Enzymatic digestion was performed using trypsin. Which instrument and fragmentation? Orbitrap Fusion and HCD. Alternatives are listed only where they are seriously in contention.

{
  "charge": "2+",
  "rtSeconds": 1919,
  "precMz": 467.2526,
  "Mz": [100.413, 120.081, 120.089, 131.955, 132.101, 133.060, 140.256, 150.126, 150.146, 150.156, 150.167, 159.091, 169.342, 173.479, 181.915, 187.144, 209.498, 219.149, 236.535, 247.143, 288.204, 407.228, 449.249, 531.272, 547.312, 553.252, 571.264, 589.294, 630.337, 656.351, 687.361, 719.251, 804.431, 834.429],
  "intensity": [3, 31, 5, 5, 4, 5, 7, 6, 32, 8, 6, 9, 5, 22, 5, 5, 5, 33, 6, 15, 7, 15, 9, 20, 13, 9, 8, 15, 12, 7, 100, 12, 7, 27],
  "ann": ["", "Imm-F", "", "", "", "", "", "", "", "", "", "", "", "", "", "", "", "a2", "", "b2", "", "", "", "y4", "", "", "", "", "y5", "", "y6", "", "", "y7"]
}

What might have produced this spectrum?
VFGVVC[Carbamidomethyl]PR
Confidence in the match: 99%